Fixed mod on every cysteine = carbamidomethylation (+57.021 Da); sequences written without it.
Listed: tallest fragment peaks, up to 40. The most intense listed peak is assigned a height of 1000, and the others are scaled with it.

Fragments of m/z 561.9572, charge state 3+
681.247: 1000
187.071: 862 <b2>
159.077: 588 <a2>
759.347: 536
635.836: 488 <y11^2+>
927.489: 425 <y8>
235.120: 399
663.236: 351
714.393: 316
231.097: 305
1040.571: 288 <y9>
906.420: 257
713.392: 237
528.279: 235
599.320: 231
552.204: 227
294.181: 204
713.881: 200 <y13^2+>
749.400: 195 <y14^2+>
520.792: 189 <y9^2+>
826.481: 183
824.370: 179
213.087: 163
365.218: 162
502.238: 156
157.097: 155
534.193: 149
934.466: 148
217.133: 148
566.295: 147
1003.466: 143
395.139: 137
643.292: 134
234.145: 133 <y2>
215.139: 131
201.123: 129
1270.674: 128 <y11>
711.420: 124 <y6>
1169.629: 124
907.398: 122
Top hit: GEAGVTEISEHLNLSK [99%]
Formula: C71H118N20O27; Calculated mass: 1682.8475 Da; Precursor mass error: +1.3 ppm
Likely interfering peptide: HPSDDEPFCAYAFK, 3+, precursor 561.91. Ions: b2 235.120, y2 294.181, y3 365.218, y4 528.279, b5 552.204, y5 599.320, b6 681.247, y6 759.347, y7 906.420, y8 1003.466

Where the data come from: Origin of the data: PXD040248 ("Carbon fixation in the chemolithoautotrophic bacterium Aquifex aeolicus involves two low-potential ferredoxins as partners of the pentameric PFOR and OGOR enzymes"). The biological source of the sample is Aquifex aeolicus. Recorded for this sample: strain: VF5; material: cells; medium: SME mineral medium with thiosulfate under H2/CO2; time: late exponential phase; extract: total protein extract (5% SDS), S-Trap digestion. Cleavage enzyme: trypsin. Precursors were fragmented using HCD; instrument: Q Exactive.